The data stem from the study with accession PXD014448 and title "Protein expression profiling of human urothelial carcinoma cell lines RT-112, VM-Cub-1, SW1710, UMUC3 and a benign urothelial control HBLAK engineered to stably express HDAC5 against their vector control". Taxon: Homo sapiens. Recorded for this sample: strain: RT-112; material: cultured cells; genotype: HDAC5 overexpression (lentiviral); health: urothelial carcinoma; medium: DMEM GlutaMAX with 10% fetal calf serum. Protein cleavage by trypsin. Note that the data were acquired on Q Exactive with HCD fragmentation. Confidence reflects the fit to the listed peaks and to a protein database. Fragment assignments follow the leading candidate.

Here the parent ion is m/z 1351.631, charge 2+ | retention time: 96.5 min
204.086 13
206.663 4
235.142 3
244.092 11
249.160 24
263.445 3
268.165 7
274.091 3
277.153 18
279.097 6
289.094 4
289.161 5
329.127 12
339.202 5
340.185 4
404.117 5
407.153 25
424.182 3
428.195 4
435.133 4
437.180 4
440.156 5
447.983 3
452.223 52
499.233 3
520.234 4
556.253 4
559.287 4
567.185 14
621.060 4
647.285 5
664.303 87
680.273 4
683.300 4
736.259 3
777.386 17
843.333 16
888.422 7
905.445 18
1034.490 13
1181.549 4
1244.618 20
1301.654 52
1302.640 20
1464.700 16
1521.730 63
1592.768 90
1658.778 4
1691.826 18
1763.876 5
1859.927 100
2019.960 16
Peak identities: 244.092 internal DQ; 249.160 a2; 268.165 internal PAV; 277.153 b2; 279.097 internal YD; 289.094 internal QC(cam); 289.161 y2; 329.127 internal C(cam)PA; 339.202 internal QLP; 340.185 internal PIE; 407.153 internal YDQ; 428.195 internal C(cam)PAV; 452.223 y3; 559.287 internal PAVAGY; 567.185 internal YDQC(cam); 647.285 y5-NH3; 664.303 y5; 683.300 b5; 777.386 y6; 843.333 b6; 888.422 y7-NH3; 905.445 y7; 1034.490 y8; 1244.618 y10; 1301.654 y11; 1464.700 y12; 1521.730 y13; 1592.768 y14; 1691.826 y15; 1859.927 y17; 2019.960 y18
Putative IDs:
#1 YIYDQC(cam)PAVAGYGPIEQLPDYNR, 0.99
PTMs: carbamidomethylation on C6
Chemical formula: C122H176N30O38S
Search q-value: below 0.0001
Protein: Cytochrome b-c1 complex subunit 1, mitochondrial (UQCRC1, P31930)
Organism: Homo sapiens
Order not fixed by the main ion series: Y1-I2, Y3-Q5, P7-A8, P14-I15, P19-D20, N22-R23